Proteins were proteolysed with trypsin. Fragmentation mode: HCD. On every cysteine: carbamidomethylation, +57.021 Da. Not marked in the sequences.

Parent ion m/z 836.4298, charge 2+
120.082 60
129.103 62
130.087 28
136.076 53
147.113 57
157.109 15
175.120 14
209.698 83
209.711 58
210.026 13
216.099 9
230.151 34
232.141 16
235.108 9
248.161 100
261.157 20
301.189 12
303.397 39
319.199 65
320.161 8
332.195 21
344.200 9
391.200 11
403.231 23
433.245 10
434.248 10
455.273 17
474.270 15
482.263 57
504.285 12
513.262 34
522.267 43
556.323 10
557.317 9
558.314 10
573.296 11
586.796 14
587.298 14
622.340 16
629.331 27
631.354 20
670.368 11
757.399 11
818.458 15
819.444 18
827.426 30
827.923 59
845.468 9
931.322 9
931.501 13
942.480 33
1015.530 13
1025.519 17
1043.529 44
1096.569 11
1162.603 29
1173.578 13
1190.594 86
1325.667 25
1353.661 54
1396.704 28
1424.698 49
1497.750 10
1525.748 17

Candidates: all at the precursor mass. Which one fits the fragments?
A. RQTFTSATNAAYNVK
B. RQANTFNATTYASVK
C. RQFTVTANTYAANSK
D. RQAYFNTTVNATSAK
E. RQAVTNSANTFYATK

Option E. Matching the b and y ions to the spectrum gives 2 for A, 2 for B, 2 for C, 2 for D and 16 for E.

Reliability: high
Matched peaks: 120.082 -> Imm-F, 129.103 -> y1-H2O, 130.087 -> y1-NH3, 136.076 -> Imm-Y, 147.113 -> y1, 216.099 -> internal TN, 230.151 -> y2-H2O, 235.108 -> internal YA, 248.161 -> y2, 301.189 -> y3-H2O, 319.199 -> y3, 455.273 -> b4, 482.263 -> y4, 513.262 -> b10-H2O++, 522.267 -> b10++, 556.323 -> b5, 586.796 -> b11-H2O++, 587.298 -> b11-H2O++ iso1, 629.331 -> y5, 670.368 -> b6, 757.399 -> b7, 827.426 -> precursor-H2O++, 827.923 -> precursor-NH3++, 942.480 -> b9, 1015.530 -> a10, 1025.519 -> b10-H2O, 1043.529 -> b10, 1162.603 -> a11, 1173.578 -> b11-NH3, 1190.594 -> b11, 1325.667 -> a12, 1353.661 -> b12, 1396.704 -> a13, 1424.698 -> b13, 1497.750 -> y14-H2O, 1525.748 -> b14